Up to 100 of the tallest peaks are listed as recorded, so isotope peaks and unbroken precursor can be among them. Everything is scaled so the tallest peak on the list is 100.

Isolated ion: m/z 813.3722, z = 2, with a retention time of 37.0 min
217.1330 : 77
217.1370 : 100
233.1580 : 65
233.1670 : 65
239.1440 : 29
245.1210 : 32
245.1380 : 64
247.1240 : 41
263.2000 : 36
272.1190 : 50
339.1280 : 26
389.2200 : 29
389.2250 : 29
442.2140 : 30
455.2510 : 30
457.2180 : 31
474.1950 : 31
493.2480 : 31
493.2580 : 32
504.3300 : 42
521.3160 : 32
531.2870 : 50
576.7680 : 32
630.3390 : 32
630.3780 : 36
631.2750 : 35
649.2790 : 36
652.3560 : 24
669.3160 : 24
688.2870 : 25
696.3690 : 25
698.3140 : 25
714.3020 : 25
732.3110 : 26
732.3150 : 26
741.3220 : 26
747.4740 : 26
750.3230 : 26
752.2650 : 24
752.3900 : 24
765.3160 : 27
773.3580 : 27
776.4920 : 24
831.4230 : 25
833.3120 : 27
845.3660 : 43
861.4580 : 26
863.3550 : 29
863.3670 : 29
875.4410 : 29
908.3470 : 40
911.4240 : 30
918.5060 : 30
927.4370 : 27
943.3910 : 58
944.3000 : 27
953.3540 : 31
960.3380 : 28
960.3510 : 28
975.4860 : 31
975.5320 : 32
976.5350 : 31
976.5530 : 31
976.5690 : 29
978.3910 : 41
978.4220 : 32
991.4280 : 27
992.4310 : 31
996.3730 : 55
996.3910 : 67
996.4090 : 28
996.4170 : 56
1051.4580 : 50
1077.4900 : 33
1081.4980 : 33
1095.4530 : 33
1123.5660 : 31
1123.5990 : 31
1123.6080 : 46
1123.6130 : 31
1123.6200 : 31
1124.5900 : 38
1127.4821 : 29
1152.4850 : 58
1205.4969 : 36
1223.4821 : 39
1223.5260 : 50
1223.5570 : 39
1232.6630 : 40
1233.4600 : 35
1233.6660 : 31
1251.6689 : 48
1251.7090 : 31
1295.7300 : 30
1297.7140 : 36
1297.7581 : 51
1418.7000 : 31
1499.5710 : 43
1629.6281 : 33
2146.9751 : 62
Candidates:
#1 MIMDGTTMDVGAVGDL: very high
PTMs: none; Precursor error: +9.3 ppm; Explained intensity: 21%; Cleavages seen: 8 of 15; Protein match: N(4)-(beta-N-acetylglucosaminyl)-L-asparaginase (AGA, P20933); Position in protein: 90-105; Species: Homo sapiens; Neutral mass: 1624.730 Da; Order not shown by the fragments: M1-I2, M3-T6, M8-D9, V13-G14, D15-L16
Peak identities: 247.1240 = y(2), 531.2870 = y(6), 630.3390 = y(7), 245.1380 = b(2), 649.2790 = b(6), 750.3230 = b(7), 996.3910 = b(9), 1095.4530 = b(10), 1152.4850 = b(11), 1223.5260 = b(12), 631.2750 = b(6)-H2O, 732.3110 = b(7)-H2O, 863.3550 = b(8)-H2O, 978.3910 = b(9)-H2O, 1077.4900 = b(10)-H2O, 1205.4969 = b(12)-H2O, 217.1370 = a(2)

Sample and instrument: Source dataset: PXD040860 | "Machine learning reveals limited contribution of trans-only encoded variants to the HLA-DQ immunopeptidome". The material is from Homo sapiens. Recorded for this sample: run type: fraction series; strain: IHW09060; material: HLA-homozygous B lymphoblastoid cells; medium: RPMI with 15% fetal bovine serum and sodium pyruvate; extract: HLA-DQ-bound peptides (SPVL3 antibody affinity eluate); fraction: RP-HPLC fraction 24. Protease: none. Instrument = TripleTOF 5600.